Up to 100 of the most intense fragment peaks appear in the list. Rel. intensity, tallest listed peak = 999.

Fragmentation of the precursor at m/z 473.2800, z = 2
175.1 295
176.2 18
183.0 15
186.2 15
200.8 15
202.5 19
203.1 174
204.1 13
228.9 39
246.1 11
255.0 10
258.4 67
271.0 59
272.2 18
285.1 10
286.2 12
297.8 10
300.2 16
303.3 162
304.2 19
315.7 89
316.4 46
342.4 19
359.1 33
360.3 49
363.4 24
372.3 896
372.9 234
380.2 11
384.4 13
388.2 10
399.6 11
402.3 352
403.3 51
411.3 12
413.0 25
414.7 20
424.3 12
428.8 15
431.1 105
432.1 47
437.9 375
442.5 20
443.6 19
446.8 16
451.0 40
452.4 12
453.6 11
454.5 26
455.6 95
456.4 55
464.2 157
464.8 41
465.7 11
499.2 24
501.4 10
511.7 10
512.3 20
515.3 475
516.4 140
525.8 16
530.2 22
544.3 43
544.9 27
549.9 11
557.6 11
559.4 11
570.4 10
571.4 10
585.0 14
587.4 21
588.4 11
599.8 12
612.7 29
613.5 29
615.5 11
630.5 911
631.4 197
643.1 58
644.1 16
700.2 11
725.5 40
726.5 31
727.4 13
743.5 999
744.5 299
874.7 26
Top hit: AMLDIVKR
Confidence: very strong
Other possibilities: none
PTMs: none
Molecular formula: C41H76N12O11S
Share of listed intensity explained: 77%
Organism: Mus musculus
Order not fixed by the main ion series: K7-R8
Peak annotations:
303.3,y2 +KR
402.3,y3 +V
515.3,y4 +I
258.4,y4^2
630.5,y5 +D
315.7,y5^2
743.5,y6 +L
372.3,y6^2
874.7,y7 +M
437.9,y7^2
203.1,b2 +AM
431.1,b4 +LD
544.3,b5 +I
725.5,y6-H2O
413.0,b4-H2O
175.1,y1 or a2
464.2,p-H2O^2
516.4,y4 13C
631.4,y5 13C
744.5,y6 13C

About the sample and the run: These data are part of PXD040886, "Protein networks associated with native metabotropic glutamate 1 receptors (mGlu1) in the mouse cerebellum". The sample was sourced from Mus musculus. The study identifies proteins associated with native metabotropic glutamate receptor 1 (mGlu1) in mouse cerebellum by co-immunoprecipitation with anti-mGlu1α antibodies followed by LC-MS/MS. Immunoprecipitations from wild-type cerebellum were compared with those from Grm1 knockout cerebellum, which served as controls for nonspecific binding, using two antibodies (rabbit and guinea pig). Digestion of the proteins employed trypsin. Run on LTQ Orbitrap, fragmented with CID. Fragment tolerance: 0.5 m/z.